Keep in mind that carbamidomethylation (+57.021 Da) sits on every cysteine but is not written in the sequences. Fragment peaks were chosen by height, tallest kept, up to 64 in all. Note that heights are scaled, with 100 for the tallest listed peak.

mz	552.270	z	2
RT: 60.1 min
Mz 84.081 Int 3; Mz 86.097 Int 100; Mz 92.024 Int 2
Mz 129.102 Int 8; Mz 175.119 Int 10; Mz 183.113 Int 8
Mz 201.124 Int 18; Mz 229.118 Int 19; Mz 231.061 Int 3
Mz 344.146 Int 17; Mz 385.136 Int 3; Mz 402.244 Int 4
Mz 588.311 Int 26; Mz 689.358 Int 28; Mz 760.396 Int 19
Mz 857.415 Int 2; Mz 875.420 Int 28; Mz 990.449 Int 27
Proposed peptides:
#1 IDDATGEQVR (confident)
Modified residues: none
Molecular formula: C44H74N14O19
Backbone bonds with an ion: 7 of 9
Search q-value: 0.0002
Protein match: E1 ubiquitin-activating enzyme (uba-1, Q27481)
Species: Caenorhabditis elegans
Neutral mass: 1102.525 Da
Residues whose order the peaks leave open: G6-E7, Q8-V9
Peak assignments: 86.10: imm. L/I, 175.12: y1, 201.12: a2, 229.12: b2, 231.06: int DD, 344.15: b3, 402.24: y3, 588.31: y5, 689.36: y6, 760.40: y7, 857.42: y8-H2O, 875.42: y8, 990.45: y9

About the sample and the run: Biological source: Caenorhabditis elegans. Recorded for this sample: material: whole animals, neuronal proteins labelled by TurboID; genotype: pkc-1(nj3) loss of function; pan-neuronal TurboID; time: young adult; extract: streptavidin-enriched proteins, total peptides. Enzymatic digestion was performed using trypsin. Recorded with HCD fragmentation (instrument: Q Exactive HF).